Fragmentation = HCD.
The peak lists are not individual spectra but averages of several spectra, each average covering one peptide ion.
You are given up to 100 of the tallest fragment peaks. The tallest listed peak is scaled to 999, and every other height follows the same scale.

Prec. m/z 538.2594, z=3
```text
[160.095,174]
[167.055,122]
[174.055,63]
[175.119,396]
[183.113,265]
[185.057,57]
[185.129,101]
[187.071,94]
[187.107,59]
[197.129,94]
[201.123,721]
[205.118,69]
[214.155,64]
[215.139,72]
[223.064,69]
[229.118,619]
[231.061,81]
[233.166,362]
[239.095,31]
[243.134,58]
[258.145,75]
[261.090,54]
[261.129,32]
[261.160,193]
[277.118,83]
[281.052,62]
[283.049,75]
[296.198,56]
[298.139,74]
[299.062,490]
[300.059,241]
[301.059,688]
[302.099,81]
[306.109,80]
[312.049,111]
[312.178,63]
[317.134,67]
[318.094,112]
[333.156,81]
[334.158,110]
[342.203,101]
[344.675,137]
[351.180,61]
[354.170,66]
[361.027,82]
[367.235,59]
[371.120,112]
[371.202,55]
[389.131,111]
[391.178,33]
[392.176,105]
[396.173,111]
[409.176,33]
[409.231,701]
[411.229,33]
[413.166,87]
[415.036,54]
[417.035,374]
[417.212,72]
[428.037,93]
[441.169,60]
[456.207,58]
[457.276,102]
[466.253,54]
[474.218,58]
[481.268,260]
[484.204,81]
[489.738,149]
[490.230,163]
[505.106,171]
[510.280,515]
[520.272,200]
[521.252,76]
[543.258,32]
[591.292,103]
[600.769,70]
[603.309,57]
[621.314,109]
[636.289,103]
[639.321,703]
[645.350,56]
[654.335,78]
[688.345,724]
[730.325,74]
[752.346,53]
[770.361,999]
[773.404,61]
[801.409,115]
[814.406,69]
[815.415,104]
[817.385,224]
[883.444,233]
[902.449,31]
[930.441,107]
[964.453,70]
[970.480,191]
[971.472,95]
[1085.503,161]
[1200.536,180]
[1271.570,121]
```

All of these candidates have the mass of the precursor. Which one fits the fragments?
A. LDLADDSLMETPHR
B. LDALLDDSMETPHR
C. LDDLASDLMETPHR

A
Matches (b and y ions) = 18 for A, 10 for B and 12 for C.

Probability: 99%
Peak identities: 175.12 (y1); 312.18 (y2); 409.23 (y3); 205.12 (y3^2+); 510.28 (y4); 639.32 (y5); 770.36 (y6); 883.44 (y7); 970.48 (y8); 1085.50 (y9); 543.26 (y9^2+); 1200.54 (y10); 600.77 (y10^2+); 1271.57 (y11); 636.29 (y11^2+); 229.12 (b2); 342.20 (b3); 730.33 (b7); 621.31 (y5-H2O); 752.35 (y6-H2O); 201.12 (a2); 302.10 (internal ADD); 318.09 (internal DDS); 389.13 (internal ADDS); 971.47 (y8 isotope)